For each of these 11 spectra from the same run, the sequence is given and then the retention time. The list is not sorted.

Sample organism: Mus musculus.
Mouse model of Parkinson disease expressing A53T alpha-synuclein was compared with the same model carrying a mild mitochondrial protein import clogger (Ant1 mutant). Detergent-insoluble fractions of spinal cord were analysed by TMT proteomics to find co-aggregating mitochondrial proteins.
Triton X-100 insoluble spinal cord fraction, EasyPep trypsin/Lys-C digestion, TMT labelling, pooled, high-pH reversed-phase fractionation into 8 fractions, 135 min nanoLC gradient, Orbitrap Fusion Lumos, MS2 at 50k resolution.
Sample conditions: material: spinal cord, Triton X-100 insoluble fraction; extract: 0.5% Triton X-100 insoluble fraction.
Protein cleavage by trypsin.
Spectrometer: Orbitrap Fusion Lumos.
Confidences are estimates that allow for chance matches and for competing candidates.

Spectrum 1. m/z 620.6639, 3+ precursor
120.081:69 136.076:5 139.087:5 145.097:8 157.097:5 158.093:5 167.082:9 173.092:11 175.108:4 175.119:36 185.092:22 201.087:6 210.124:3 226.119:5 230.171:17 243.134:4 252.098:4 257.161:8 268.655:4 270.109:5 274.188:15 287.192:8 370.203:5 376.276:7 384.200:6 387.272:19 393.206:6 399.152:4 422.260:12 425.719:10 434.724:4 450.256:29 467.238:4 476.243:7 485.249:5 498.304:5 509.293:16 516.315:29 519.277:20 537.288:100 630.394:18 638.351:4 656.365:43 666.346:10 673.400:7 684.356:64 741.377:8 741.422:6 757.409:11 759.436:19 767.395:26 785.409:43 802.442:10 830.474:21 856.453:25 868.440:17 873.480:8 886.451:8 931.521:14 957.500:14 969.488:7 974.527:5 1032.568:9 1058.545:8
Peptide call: (+229.16)-GYSFTTTAER(+0.98)EIVR (90%)
Peak assignments:
120.081 69 immonium F
136.076 5 immonium Y
139.087 5 unknown
145.097 8 internal TA-CO
157.097 5 unknown
158.093 5 y1-NH3
167.082 9 unknown
173.092 11 internal TA
175.108 4 unknown
175.119 36 y1
185.092 22 unknown
201.087 6 internal AE
210.124 3 unknown
226.119 5 unknown
230.171 17 intact tag
243.134 4 internal EI
252.098 4 unknown
257.161 8 y2-NH3
268.655 4 unknown
270.109 5 unknown
274.188 15 y2
287.192 8 b1
370.203 5 unknown
376.276 7 unknown
384.200 6 unknown
387.272 19 y3
393.206 6 unknown
399.152 4 unknown
422.260 12 a2
425.719 10 unknown
434.724 4 unknown
450.256 29 b2
467.238 4 unknown
476.243 7 unknown
485.249 5 unknown
498.304 5 y4-H2O
509.293 16 a3
516.315 29 y4
519.277 20 b3-H2O
537.288 100 b3
630.394 18 unknown
638.351 4 unknown
656.365 43 a4
666.346 10 b4-H2O
673.400 7 y5
684.356 64 b4
741.377 8 unknown
741.422 6 unknown
757.409 11 a5
759.436 19 unknown
767.395 26 b5-H2O
785.409 43 b5
802.442 10 y6
830.474 21 unknown
856.453 25 y7-NH3
868.440 17 b6-H2O
873.480 8 y7
886.451 8 b6
931.521 14 unknown
957.500 14 y8-NH3
969.488 7 b7-H2O
974.527 5 y8
1032.568 9 unknown
1058.545 8 b8
tR = 89.5 min

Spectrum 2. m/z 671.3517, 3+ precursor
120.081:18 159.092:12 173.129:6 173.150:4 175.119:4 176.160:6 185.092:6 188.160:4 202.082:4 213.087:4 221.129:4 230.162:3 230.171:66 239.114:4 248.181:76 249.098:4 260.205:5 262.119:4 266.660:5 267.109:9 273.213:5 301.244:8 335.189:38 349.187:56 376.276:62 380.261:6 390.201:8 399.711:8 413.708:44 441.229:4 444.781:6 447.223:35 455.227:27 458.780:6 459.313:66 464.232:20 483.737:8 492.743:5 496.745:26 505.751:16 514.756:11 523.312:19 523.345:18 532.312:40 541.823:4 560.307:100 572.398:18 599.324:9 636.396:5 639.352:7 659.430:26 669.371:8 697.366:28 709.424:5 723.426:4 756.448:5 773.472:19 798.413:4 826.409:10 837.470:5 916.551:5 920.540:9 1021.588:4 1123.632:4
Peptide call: (+229.16)-C(+57.02)GIHETTFNSIM(+15.99)K(+229.16) (99%)
Peak assignments:
120.081 18 immonium F
159.092 12 unknown
173.129 6 unknown
173.150 4 unknown
175.119 4 unknown
176.160 6 unknown
185.092 6 unknown
188.160 4 unknown
202.082 4 internal NS
213.087 4 unknown
221.129 4 unknown
230.162 3 unknown
230.171 66 intact tag
239.114 4 internal HE-CO
248.181 76 unknown
249.098 4 internal HE-H2O
260.205 5 unknown
262.119 4 internal FN
266.660 5 unknown
267.109 9 internal HE
273.213 5 unknown
301.244 8 unknown
335.189 38 unknown
349.187 56 b4++
376.276 62 y1
380.261 6 unknown
390.201 8 b1
399.711 8 unknown
413.708 44 b5++
441.229 4 unknown
444.781 6 unknown
447.223 35 b2
455.227 27 b6-H2O++
458.780 6 unknown
459.313 66 y2-CH4SO
464.232 20 b6++
483.737 8 unknown
492.743 5 unknown
496.745 26 unknown
505.751 16 b7-H2O++
514.756 11 b7++
523.312 19 y2
523.345 18 unknown
532.312 40 a3
541.823 4 unknown
560.307 100 b3
572.398 18 y3-CH4SO
599.324 9 unknown
636.396 5 y3
639.352 7 unknown
659.430 26 y4-CH4SO
669.371 8 a4
697.366 28 b4
709.424 5 unknown
723.426 4 y4
756.448 5 unknown
773.472 19 y5-CH4SO
798.413 4 a5
826.409 10 b5
837.470 5 y5
916.551 5 unknown
920.540 9 y6-CH4SO
1021.588 4 y7-CH4SO
1123.632 4 unknown
tR = 74.5 min

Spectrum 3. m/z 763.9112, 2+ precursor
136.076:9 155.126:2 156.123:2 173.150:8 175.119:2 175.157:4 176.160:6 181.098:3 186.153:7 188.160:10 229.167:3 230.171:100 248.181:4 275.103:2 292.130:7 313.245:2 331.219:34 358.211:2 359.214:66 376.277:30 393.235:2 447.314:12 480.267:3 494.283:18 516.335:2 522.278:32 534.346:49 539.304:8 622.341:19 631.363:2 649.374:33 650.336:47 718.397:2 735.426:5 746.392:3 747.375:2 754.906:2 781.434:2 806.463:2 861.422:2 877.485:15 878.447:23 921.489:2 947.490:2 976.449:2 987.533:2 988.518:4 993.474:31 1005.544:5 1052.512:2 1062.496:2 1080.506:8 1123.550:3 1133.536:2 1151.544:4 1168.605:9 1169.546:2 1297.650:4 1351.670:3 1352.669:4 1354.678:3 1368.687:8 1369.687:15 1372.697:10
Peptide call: (+229.16)-EYQLN(+0.98)DSAK(+229.16) (99%)
Peak assignments:
136.076 9 immonium Y
155.126 2 unknown
156.123 2 unknown
173.150 8 unknown
175.119 2 unknown
175.157 4 unknown
176.160 6 unknown
181.098 3 unknown
186.153 7 unknown
188.160 10 unknown
229.167 3 unknown
230.171 100 intact tag
248.181 4 unknown
275.103 2 unknown
292.130 7 internal YQ
313.245 2 unknown
331.219 34 a1
358.211 2 unknown
359.214 66 b1
376.277 30 y1
393.235 2 unknown
447.314 12 y2
480.267 3 unknown
494.283 18 a2
516.335 2 y3-H2O
522.278 32 b2
534.346 49 y3
539.304 8 unknown
622.341 19 a3
631.363 2 y4-H2O
649.374 33 y4
650.336 47 b3
718.397 2 unknown
735.426 5 unknown
746.392 3 b4-NH3
747.375 2 y5-NH3
754.906 2 precursor-H2O++
781.434 2 unknown
806.463 2 unknown
861.422 2 b5-NH3
877.485 15 y6
878.447 23 b5
921.489 2 unknown
947.490 2 unknown
976.449 2 b6-NH3
987.533 2 y7-H2O
988.518 4 y7-NH3
993.474 31 b6
1005.544 5 y7
1052.512 2 a7
1062.496 2 b7-H2O
1080.506 8 b7
1123.550 3 a8
1133.536 2 b8-H2O
1151.544 4 b8
1168.605 9 y8
1169.546 2 unknown
1297.650 4 unknown
1351.670 3 unknown
1352.669 4 unknown
1354.678 3 unknown
1368.687 8 unknown
1369.687 15 unknown
1372.697 10 unknown
tR = 69.5 min

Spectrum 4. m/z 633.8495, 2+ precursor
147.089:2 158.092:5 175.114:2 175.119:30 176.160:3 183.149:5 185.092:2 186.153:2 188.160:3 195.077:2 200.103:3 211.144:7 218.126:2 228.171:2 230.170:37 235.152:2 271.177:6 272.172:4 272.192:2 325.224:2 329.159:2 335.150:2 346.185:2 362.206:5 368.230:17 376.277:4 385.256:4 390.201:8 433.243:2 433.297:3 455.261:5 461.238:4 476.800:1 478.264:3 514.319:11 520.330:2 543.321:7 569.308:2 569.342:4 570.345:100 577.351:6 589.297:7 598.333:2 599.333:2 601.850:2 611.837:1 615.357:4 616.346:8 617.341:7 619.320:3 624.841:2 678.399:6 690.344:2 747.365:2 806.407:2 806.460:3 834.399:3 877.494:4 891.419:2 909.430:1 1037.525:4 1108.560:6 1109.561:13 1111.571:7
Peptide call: (+229.16)-C(+57.02)AQTGSGK(+229.16) (99%)
Peak assignments:
147.089 2 unknown
158.092 5 unknown
175.114 2 unknown
175.119 30 unknown
176.160 3 unknown
183.149 5 unknown
185.092 2 unknown
186.153 2 unknown
188.160 3 unknown
195.077 2 unknown
200.103 3 unknown
211.144 7 unknown
218.126 2 unknown
228.171 2 unknown
230.170 37 intact tag
235.152 2 unknown
271.177 6 unknown
272.172 4 unknown
272.192 2 unknown
325.224 2 unknown
329.159 2 unknown
335.150 2 unknown
346.185 2 unknown
362.206 5 a1
368.230 17 unknown
376.277 4 y1
385.256 4 unknown
390.201 8 b1
433.243 2 a2
433.297 3 y2
455.261 5 unknown
461.238 4 b2
476.800 1 unknown
478.264 3 unknown
514.319 11 unknown
520.330 2 y3
543.321 7 unknown
569.308 2 unknown
569.342 4 unknown
570.345 100 unknown
577.351 6 y4
589.297 7 b3
598.333 2 unknown
599.333 2 unknown
601.850 2 unknown
611.837 1 unknown
615.357 4 unknown
616.346 8 unknown
617.341 7 unknown
619.320 3 unknown
624.841 2 precursor-H2O++
678.399 6 y5
690.344 2 b4
747.365 2 b5
806.407 2 a6
806.460 3 y6
834.399 3 b6
877.494 4 y7
891.419 2 b7
909.430 1 unknown
1037.525 4 unknown
1108.560 6 unknown
1109.561 13 unknown
1111.571 7 unknown
tR = 20.1 min

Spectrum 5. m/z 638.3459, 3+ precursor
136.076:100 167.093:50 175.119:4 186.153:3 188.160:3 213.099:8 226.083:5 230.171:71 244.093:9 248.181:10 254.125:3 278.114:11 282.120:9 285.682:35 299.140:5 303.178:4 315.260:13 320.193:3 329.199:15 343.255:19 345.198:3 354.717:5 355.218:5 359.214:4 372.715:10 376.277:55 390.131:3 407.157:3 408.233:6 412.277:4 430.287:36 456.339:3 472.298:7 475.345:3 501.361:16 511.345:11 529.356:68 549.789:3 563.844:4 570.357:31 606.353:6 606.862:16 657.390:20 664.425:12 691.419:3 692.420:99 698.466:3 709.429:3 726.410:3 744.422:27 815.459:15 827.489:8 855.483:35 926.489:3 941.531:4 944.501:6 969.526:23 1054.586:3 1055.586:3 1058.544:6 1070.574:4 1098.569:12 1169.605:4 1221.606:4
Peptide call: (+229.16)-ISVYYNEASSH(+57.02)K(+229.16) (90%)
Peak assignments:
136.076 100 immonium Y
167.093 50 unknown
175.119 4 unknown
186.153 3 unknown
188.160 3 unknown
213.099 8 unknown
226.083 5 internal NE-H2O
230.171 71 intact tag
244.093 9 internal NE
248.181 10 unknown
254.125 3 internal SH(+57.02)-CO
278.114 11 internal YN
282.120 9 internal SH(+57.02)
285.682 35 y2++
299.140 5 unknown
303.178 4 unknown
315.260 13 a1
320.193 3 y3-H2O++
329.199 15 y3++
343.255 19 b1
345.198 3 unknown
354.717 5 unknown
355.218 5 unknown
359.214 4 unknown
372.715 10 y4++
376.277 55 y1
390.131 3 unknown
407.157 3 internal YNE
408.233 6 y5++
412.277 4 b2-H2O
430.287 36 b2
456.339 3 unknown
472.298 7 unknown
475.345 3 unknown
501.361 16 a3
511.345 11 b3-H2O
529.356 68 b3
549.789 3 unknown
563.844 4 unknown
570.357 31 y2
606.353 6 unknown
606.862 16 unknown
657.390 20 y3
664.425 12 a4
691.419 3 unknown
692.420 99 b4
698.466 3 unknown
709.429 3 unknown
726.410 3 y4-H2O
744.422 27 y4
815.459 15 y5
827.489 8 a5
855.483 35 b5
926.489 3 y6-H2O
941.531 4 a6
944.501 6 y6
969.526 23 b6
1054.586 3 unknown
1055.586 3 unknown
1058.544 6 y7
1070.574 4 a7
1098.569 12 b7
1169.605 4 b8
1221.606 4 y8
tR = 76.0 min

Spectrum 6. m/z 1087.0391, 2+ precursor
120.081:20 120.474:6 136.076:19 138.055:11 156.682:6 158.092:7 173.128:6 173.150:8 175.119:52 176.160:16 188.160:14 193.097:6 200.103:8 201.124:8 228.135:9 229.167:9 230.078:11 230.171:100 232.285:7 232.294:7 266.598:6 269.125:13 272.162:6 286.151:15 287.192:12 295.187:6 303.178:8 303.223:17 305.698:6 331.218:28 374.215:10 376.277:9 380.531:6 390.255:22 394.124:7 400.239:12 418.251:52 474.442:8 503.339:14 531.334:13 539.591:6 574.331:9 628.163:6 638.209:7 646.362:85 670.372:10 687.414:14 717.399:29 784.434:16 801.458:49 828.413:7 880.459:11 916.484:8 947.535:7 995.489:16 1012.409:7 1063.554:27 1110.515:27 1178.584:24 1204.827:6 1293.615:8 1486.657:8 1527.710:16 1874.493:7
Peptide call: (+229.16)-TSIDAYDN(+0.98)FDNISLAQR (99%)
Peak assignments:
120.081 20 immonium F
120.474 6 unknown
136.076 19 immonium Y
138.055 11 unknown
156.682 6 unknown
158.092 7 y1-NH3
173.128 6 internal SI-CO
173.150 8 unknown
175.119 52 y1
176.160 16 unknown
188.160 14 unknown
193.097 6 unknown
200.103 8 internal AQ
201.124 8 internal SI
228.135 9 internal NI
229.167 9 unknown
230.078 11 internal DN
230.171 100 intact tag
232.285 7 unknown
232.294 7 unknown
266.598 6 unknown
269.125 13 unknown
272.162 6 internal SLA
286.151 15 y2-NH3
287.192 12 unknown
295.187 6 unknown
303.178 8 y2
303.223 17 a1
305.698 6 unknown
331.218 28 b1
374.215 10 y3
376.277 9 unknown
380.531 6 unknown
390.255 22 a2
394.124 7 internal YDN(+0.98)
400.239 12 b2-H2O
418.251 52 b2
474.442 8 unknown
503.339 14 a3
531.334 13 b3
539.591 6 unknown
574.331 9 y5
628.163 6 unknown
638.209 7 unknown
646.362 85 b4
670.372 10 unknown
687.414 14 y6
717.399 29 b5
784.434 16 y7-NH3
801.458 49 y7
828.413 7 unknown
880.459 11 b6
916.484 8 y8
947.535 7 unknown
995.489 16 b7
1012.409 7 unknown
1063.554 27 y9
1110.515 27 b8
1178.584 24 y10
1204.827 6 unknown
1293.615 8 y11
1486.657 8 b11
1527.710 16 y13
1874.493 7 unknown
tR = 99.0 min

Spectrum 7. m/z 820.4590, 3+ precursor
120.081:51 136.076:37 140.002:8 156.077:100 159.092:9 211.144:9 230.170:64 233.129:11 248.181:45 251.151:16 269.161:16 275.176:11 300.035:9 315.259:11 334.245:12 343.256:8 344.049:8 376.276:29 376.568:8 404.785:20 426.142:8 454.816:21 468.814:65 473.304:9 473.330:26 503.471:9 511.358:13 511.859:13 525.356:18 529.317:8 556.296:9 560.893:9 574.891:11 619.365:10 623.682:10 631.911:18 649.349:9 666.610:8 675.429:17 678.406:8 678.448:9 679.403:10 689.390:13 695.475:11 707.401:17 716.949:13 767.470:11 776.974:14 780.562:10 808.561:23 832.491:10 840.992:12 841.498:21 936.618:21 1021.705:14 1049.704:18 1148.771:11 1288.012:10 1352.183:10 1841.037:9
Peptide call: (+229.16)-RPLVLQLVNSTTEYAEFLH (99%)
Peak assignments:
120.081 51 immonium F
136.076 37 immonium Y
140.002 8 unknown
156.077 100 y1
159.092 9 unknown
211.144 9 internal PL
230.170 64 intact tag
233.129 11 unknown
248.181 45 unknown
251.151 16 y2-H2O
269.161 16 y2
275.176 11 unknown
300.035 9 unknown
315.259 11 unknown
334.245 12 unknown
343.256 8 unknown
344.049 8 unknown
376.276 29 unknown
376.568 8 unknown
404.785 20 b5++
426.142 8 unknown
454.816 21 unknown
468.814 65 b6++
473.304 9 unknown
473.330 26 unknown
503.471 9 unknown
511.358 13 unknown
511.859 13 unknown
525.356 18 b7++
529.317 8 unknown
556.296 9 unknown
560.893 9 unknown
574.891 11 b8++
619.365 10 unknown
623.682 10 unknown
631.911 18 b9++
649.349 9 unknown
666.610 8 unknown
675.429 17 b10++
678.406 8 unknown
678.448 9 b4-NH3
679.403 10 unknown
689.390 13 unknown
695.475 11 b4
707.401 17 unknown
716.949 13 b11-H2O++
767.470 11 b12-H2O++
776.974 14 unknown
780.562 10 a5
808.561 23 b5
832.491 10 b13-NH3++
840.992 12 b13++
841.498 21 b13++ isotope
936.618 21 b6
1021.705 14 a7
1049.704 18 b7
1148.771 11 b8
1288.012 10 unknown
1352.183 10 unknown
1841.037 9 unknown
tR = 121.5 min

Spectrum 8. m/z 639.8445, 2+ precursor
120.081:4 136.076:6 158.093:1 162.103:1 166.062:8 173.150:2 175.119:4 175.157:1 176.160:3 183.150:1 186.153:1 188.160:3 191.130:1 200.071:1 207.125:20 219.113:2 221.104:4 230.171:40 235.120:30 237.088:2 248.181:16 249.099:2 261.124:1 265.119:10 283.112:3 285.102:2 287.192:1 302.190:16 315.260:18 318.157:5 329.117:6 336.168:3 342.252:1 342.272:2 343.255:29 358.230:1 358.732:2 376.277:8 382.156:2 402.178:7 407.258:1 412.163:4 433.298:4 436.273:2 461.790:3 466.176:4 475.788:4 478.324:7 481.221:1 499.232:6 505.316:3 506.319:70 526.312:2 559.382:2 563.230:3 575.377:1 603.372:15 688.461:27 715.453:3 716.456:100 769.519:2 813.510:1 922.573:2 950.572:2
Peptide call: (+229.16)-IYPLPHM(+15.99)Y (99%)
Peak assignments:
120.081 4 unknown
136.076 6 immonium Y
158.093 1 unknown
162.103 1 unknown
166.062 8 unknown
173.150 2 unknown
175.119 4 unknown
175.157 1 unknown
176.160 3 unknown
183.150 1 unknown
186.153 1 unknown
188.160 3 unknown
191.130 1 unknown
200.071 1 unknown
207.125 20 internal PH-CO
219.113 2 unknown
221.104 4 unknown
230.171 40 intact tag
235.120 30 internal PH
237.088 2 unknown
248.181 16 unknown
249.099 2 unknown
261.124 1 internal YP
265.119 10 y2-CH4SO
283.112 3 unknown
285.102 2 internal HM(+15.99)
287.192 1 unknown
302.190 16 unknown
315.260 18 a1
318.157 5 unknown
329.117 6 y2
336.168 3 unknown
342.252 1 unknown
342.272 2 unknown
343.255 29 b1
358.230 1 unknown
358.732 2 unknown
376.277 8 unknown
382.156 2 internal PHM(+15.99)
402.178 7 y3-CH4SO
407.258 1 unknown
412.163 4 unknown
433.298 4 unknown
436.273 2 unknown
461.790 3 unknown
466.176 4 y3
475.788 4 b6++
478.324 7 a2
481.221 1 unknown
499.232 6 y4-CH4SO
505.316 3 unknown
506.319 70 b2
526.312 2 unknown
559.382 2 unknown
563.230 3 y4
575.377 1 a3
603.372 15 b3
688.461 27 a4
715.453 3 unknown
716.456 100 b4
769.519 2 unknown
813.510 1 b5
922.573 2 a6
950.572 2 b6
tR = 78.8 min

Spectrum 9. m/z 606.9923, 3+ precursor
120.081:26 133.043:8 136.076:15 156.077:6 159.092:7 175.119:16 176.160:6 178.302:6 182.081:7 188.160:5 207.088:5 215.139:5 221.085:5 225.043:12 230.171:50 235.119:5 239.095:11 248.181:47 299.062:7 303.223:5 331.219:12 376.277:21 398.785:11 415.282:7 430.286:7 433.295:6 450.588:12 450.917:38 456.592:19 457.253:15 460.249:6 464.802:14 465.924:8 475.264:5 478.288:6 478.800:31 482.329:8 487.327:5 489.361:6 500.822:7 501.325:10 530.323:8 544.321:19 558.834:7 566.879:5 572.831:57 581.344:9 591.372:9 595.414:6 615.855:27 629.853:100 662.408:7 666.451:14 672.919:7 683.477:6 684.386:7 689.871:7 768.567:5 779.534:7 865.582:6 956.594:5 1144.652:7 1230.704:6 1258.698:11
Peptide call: (+229.16)-RILALC(+57.02)MGNHELY (99%)
Peak assignments:
120.081 26 unknown
133.043 8 immonium C(cam)
136.076 15 immonium Y
156.077 6 unknown
159.092 7 unknown
175.119 16 unknown
176.160 6 unknown
178.302 6 unknown
182.081 7 y1
188.160 5 unknown
207.088 5 unknown
215.139 5 unknown
221.085 5 unknown
225.043 12 unknown
230.171 50 intact tag
235.119 5 unknown
239.095 11 unknown
248.181 47 unknown
299.062 7 unknown
303.223 5 unknown
331.219 12 unknown
376.277 21 unknown
398.785 11 b5++
415.282 7 unknown
430.286 7 unknown
433.295 6 unknown
450.588 12 unknown
450.917 38 unknown
456.592 19 unknown
457.253 15 unknown
460.249 6 unknown
464.802 14 unknown
465.924 8 unknown
475.264 5 unknown
478.288 6 unknown
478.800 31 b6++
482.329 8 b2-NH3
487.327 5 unknown
489.361 6 unknown
500.822 7 unknown
501.325 10 unknown
530.323 8 unknown
544.321 19 b7++
558.834 7 unknown
566.879 5 unknown
572.831 57 b8++
581.344 9 unknown
591.372 9 unknown
595.414 6 b3-NH3
615.855 27 unknown
629.853 100 b9++
662.408 7 unknown
666.451 14 b4-NH3
672.919 7 unknown
683.477 6 b4
684.386 7 unknown
689.871 7 b10-NH3++
768.567 5 unknown
779.534 7 b5-NH3
865.582 6 unknown
956.594 5 b6
1144.652 7 b8
1230.704 6 a9
1258.698 11 b9
tR = 87.2 min

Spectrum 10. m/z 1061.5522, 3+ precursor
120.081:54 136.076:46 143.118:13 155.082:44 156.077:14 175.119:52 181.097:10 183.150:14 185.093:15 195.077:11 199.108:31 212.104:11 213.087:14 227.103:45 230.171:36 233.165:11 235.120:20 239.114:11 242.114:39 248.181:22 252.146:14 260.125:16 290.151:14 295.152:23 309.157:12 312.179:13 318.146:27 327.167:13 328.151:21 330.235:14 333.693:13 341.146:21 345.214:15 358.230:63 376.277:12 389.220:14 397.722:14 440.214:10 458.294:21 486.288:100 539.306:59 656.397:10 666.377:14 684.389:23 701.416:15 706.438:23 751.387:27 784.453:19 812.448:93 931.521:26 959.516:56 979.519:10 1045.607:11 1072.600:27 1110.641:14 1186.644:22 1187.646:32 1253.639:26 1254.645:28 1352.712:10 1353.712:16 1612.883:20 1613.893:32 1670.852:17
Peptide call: (+229.16)-QQPTQFINPETPGYVGFANLPN(+0.98)QVHR (98%)
Peak assignments:
120.081 54 immonium F
136.076 46 immonium Y
143.118 13 unknown
155.082 44 internal PG
156.077 14 unknown
175.119 52 y1
181.097 10 internal PT-H2O
183.150 14 unknown
185.093 15 internal PN(+0.98)-CO
195.077 11 unknown
199.108 31 internal PT
212.104 11 internal NP
213.087 14 internal PN(+0.98)
227.103 45 internal PE
230.171 36 intact tag
233.165 11 unknown
235.120 20 unknown
239.114 11 unknown
242.114 39 unknown
248.181 22 unknown
252.146 14 unknown
260.125 16 unknown
290.151 14 unknown
295.152 23 y2-NH3
309.157 12 internal QPT-H2O
312.179 13 y2
318.146 27 internal PGY
327.167 13 internal QPT
328.151 21 internal PET
330.235 14 a1
333.693 13 unknown
341.146 21 internal NPE
345.214 15 unknown
358.230 63 b1
376.277 12 unknown
389.220 14 internal QFI
397.722 14 unknown
440.214 10 internal NLPN(+0.98)
458.294 21 a2
486.288 100 b2
539.306 59 y4
656.397 10 a4
666.377 14 b4-H2O
684.389 23 b4
701.416 15 unknown
706.438 23 unknown
751.387 27 y6
784.453 19 a5
812.448 93 b5
931.521 26 a6
959.516 56 b6
979.519 10 unknown
1045.607 11 unknown
1072.600 27 b7
1110.641 14 unknown
1186.644 22 b8
1187.646 32 b8 isotope
1253.639 26 y11
1254.645 28 y11 isotope
1352.712 10 y12
1353.712 16 y12 isotope
1612.883 20 unknown
1613.893 32 unknown
1670.852 17 unknown
tR = 104.3 min

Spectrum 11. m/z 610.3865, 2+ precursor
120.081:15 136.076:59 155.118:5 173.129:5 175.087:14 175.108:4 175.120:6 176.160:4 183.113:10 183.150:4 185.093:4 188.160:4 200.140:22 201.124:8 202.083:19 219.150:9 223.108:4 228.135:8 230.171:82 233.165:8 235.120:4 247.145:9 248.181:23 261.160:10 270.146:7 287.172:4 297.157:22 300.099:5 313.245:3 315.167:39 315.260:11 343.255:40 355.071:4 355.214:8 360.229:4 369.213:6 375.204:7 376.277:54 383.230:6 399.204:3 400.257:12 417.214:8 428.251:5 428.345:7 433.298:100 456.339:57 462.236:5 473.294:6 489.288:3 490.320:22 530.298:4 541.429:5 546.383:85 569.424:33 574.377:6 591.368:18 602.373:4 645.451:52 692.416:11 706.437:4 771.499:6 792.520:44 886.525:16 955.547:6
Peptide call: LSNIFVIGK(+229.16) (99%)
Peak assignments:
120.081 15 immonium F
136.076 59 unknown
155.118 5 unknown
173.129 5 a2
175.087 14 unknown
175.108 4 unknown
175.120 6 unknown
176.160 4 unknown
183.113 10 b2-H2O
183.150 4 unknown
185.093 4 unknown
188.160 4 unknown
200.140 22 internal NI-CO
201.124 8 b2
202.083 19 internal SN
219.150 9 internal FV-CO
223.108 4 unknown
228.135 8 internal NI
230.171 82 intact tag
233.165 8 internal IF-CO
235.120 4 unknown
247.145 9 internal FV
248.181 23 unknown
261.160 10 internal IF
270.146 7 unknown
287.172 4 a3
297.157 22 b3-H2O
300.099 5 unknown
313.245 3 unknown
315.167 39 b3
315.260 11 unknown
343.255 40 unknown
355.071 4 unknown
355.214 8 unknown
360.229 4 internal IFV
369.213 6 unknown
375.204 7 internal NIF
376.277 54 y1
383.230 6 unknown
399.204 3 unknown
400.257 12 a4
417.214 8 unknown
428.251 5 b4
428.345 7 unknown
433.298 100 y2
456.339 57 unknown
462.236 5 internal SNIF
473.294 6 unknown
489.288 3 unknown
490.320 22 unknown
530.298 4 unknown
541.429 5 unknown
546.383 85 y3
569.424 33 unknown
574.377 6 unknown
591.368 18 unknown
602.373 4 unknown
645.451 52 y4
692.416 11 unknown
706.437 4 unknown
771.499 6 unknown
792.520 44 y5
886.525 16 unknown
955.547 6 unknown
tR = 88.7 min